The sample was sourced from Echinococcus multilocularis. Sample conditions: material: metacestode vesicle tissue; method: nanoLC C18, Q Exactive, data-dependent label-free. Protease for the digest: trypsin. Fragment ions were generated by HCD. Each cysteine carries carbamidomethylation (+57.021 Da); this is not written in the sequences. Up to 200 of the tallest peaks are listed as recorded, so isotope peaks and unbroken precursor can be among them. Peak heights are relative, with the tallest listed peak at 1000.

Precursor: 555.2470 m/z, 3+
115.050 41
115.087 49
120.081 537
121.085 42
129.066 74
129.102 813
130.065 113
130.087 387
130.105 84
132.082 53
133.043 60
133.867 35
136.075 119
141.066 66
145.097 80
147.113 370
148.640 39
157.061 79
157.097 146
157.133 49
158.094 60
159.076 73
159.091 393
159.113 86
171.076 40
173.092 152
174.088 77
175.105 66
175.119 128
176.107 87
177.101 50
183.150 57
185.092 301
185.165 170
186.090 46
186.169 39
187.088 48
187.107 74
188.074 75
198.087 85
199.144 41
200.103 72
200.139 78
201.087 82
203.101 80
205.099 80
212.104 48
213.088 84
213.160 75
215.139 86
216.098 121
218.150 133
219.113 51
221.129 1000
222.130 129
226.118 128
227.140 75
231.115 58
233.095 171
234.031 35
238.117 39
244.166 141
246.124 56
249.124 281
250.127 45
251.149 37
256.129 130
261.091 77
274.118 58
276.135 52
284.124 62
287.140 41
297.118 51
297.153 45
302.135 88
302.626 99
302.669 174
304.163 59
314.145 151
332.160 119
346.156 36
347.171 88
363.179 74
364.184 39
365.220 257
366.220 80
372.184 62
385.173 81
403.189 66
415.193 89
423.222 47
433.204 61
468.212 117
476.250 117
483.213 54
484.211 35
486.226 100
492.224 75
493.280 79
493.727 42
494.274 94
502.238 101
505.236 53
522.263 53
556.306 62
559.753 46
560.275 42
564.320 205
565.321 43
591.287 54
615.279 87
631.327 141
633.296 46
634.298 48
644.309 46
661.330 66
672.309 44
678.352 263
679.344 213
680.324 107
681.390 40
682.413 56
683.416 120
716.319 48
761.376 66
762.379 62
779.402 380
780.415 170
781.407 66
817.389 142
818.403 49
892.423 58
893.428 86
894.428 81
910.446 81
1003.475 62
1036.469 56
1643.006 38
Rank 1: NSWGTDWGEHGYVR
Match confidence: probable, 90%
PTMs: none | Calculated monoisotopic mass: 1662.7175 Da | Mass error: +1.0 ppm | Intensity explained: 10% | Backbone bonds with an ion: 6 of 13 | Protein: Cathepsin L (EmuJ_000477200, A0A068Y344) | Residues: 316-329 | Protein's organism: Echinococcus multilocularis | Observed mass: 1662.719 Da | Residues whose order the peaks leave open: N1-T5, G8-E9, G11-V13
Marked peaks:
mz,ion
175.12,y1 +R
494.27,y4 +GYV
631.33,y5 +H
817.39,y7 +GE
1003.48,y8 +W
502.24,y8²⁺
559.75,y9²⁺ +D
158.09,y1-NH3
372.18,y6-NH3²⁺
493.73,y8-NH3²⁺
174.09,a2
136.08,immonium Y
159.09,immonium W
Probably mixed in: VITSPQAADVSVEGMR, 3+, precursor 553.95. Ions: b2 213.16, y3 363.18, y4 492.22, y5 591.29, y8 892.42